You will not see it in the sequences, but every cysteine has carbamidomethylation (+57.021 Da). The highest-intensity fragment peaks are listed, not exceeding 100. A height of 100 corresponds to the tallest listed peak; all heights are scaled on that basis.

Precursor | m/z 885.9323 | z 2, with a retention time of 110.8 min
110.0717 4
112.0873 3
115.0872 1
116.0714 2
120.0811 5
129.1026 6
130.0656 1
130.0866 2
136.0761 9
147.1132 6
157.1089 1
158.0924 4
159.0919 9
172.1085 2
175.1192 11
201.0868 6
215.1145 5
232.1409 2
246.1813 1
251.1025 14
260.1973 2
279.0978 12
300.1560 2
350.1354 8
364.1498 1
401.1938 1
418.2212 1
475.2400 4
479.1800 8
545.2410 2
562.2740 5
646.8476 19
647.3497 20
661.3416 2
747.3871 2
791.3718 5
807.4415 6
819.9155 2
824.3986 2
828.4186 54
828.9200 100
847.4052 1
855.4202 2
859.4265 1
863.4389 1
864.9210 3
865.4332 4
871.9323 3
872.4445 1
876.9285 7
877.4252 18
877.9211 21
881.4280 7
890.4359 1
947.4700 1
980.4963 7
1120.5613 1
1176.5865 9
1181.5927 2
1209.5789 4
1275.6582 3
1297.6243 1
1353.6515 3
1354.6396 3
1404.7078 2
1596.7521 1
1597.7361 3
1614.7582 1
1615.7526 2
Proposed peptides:
#1 DYAEVGRVGYVSGWGR (0.99)
Monoisotopic mass: 1769.8485 Da
Mass error: +0.9 ppm
Protein: Haptoglobin (HP, P00738)
Protein's organism: Homo sapiens
Neutral mass: 1769.850 Da
Marked peaks: 175.12 is y1, 232.14 is y2, 418.22 is y3, 475.24 is y4, 562.27 is y5, 661.34 is y6, 824.40 is y7, 881.43 is y8, 980.50 is y9, 646.85 is y12++, 828.42 is y15++, 279.10 is b2, 350.14 is b3, 479.18 is b4, 791.37 is b7, 890.44 is b8, 947.47 is b9, 1209.58 is b11, 1353.65 is b13, 1596.75 is b15, 157.11 is y1-H2O, 158.09 is y1-NH3, 215.11 is y2-NH3, 401.19 is y3-NH3, 545.24 is y5-NH3, 1176.59 is y11-NH3, 1275.66 is y12-NH3, 1404.71 is y13-NH3, 819.92 is y15-NH3++, 251.10 is a2, 1181.59 is a11, 876.93 is prec-H2O++, 877.43 is prec-NH3++, 201.09 is internal AE, 300.16 is internal AEV, 364.15 is internal YAE, 112.09 is Imm-R-NH3, 136.08 is Imm-Y, 159.09 is Imm-W, 647.35 is y12++ iso1, 828.92 is y15++ iso1, 877.92 is prec-NH3++ iso1

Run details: The sample derives from Homo sapiens. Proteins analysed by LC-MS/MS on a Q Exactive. Experimental condition: method: Q Exactive, LC-MS/MS. Proteins were subjected to digestion with trypsin. For these spectra the fragmentation method was HCD.